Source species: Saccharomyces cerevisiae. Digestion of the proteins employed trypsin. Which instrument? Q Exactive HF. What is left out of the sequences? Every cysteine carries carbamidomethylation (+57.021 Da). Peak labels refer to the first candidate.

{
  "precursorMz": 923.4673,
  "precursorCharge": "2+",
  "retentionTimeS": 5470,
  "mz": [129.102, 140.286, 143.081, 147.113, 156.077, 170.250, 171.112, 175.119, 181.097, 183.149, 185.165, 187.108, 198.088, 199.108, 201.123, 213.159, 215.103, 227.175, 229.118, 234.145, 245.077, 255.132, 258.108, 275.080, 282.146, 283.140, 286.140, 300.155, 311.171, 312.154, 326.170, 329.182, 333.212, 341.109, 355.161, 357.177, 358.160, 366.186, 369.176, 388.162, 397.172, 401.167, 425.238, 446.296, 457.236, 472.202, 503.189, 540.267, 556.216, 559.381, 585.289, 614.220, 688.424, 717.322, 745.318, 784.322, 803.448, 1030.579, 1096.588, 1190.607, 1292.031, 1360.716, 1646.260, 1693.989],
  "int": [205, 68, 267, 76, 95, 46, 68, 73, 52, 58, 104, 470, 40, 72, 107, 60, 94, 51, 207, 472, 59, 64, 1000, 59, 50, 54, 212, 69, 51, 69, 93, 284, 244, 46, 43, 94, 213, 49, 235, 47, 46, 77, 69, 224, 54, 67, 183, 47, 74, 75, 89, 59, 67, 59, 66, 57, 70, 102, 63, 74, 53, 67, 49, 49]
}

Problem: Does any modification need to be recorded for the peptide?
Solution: No modifications to list.

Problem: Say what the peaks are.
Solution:
- 147.113: y1
- 234.145: y2
- 333.212: y3
- 446.296: y4
- 559.381: y5
- 688.424: y6
- 803.448: y7
- 1030.579: y10
- 1190.607: y11
- 1360.716: y13
- 143.081: b2
- 258.108: b3
- 357.177: b4
- 129.102: y1-H2O
- 329.182: a4
- 275.080: internal CGG
- 282.146: internal EGL-H2O
- 286.140: internal ADV
- 300.155: internal EGL
- 358.160: internal IDE
- 388.162: internal GLCG
- 401.167: internal DVEG

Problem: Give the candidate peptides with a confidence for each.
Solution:
* AADVEGLCGGIDELLVSK [99%]

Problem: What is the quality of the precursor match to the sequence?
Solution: The calculated m/z is 923.4668, so the error is +0.6 ppm.

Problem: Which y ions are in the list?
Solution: y1, y2, y3, y4, y5, y6, y7, y10, y11 and y13.

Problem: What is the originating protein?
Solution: 1-(5-phosphoribosyl)-5-[(5-phosphoribosylamino)methylideneamino] imidazole-4-carboxamide isomerase (HIS6, P40545), residues 179 to 196.